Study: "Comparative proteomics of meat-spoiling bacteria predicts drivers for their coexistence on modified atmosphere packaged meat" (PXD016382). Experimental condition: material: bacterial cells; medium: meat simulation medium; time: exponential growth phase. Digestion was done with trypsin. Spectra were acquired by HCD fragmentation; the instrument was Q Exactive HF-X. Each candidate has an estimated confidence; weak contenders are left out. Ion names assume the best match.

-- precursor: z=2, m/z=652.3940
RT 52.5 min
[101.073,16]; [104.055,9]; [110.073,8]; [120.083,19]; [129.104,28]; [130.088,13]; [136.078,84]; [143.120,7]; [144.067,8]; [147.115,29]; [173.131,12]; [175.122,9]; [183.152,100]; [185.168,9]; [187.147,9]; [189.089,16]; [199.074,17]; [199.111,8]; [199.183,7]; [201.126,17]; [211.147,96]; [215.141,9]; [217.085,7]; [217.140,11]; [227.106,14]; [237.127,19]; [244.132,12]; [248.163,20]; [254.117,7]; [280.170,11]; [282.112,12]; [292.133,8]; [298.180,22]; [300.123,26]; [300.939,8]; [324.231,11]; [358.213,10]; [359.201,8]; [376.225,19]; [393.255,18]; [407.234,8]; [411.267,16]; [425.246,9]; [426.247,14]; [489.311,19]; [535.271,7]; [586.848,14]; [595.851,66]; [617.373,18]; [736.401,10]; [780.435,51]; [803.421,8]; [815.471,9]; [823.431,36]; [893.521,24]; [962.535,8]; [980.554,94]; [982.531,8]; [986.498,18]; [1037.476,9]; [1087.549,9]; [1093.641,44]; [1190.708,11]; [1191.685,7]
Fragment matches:
ion	m/z
a2	183.152
b2	211.147
y8	980.554
Imm-Y	136.078
y10(2+)	595.851
y6	780.435
y9	1093.641
y1	147.115
y1-H2O	129.104
y7	893.521
int(PLS)	298.180
y2	248.163
y4	489.311
y3	376.225
y5	617.373
b4-H2O	393.255
int(LS)	201.126
Imm-Q	101.073
b4	411.267
y10-H2O(2+)	586.848
y1-NH3	130.088
int(LS-CO)	173.131
int(PLS-H2O)	280.170
b3	324.231
y3-H2O	358.213
b7	815.471
y3-NH3	359.201
int(YQ)	292.133
y8-H2O	962.535
Possible peptides:
* LPLSLYQIQTK (99%)
Calculated monoisotopic mass: 1302.7547 Da | Precursor mass error: +14.3 ppm | Bonds covered: 10 of 10 | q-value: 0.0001 | Order not fixed by the main ion series: none
Further peaks fit a co-eluting peptide: DTTYSFDDLVK/2 at m/z 652.32, with b2 217.085, y6 736.401, y7 823.431, y8 986.498, y9 1087.549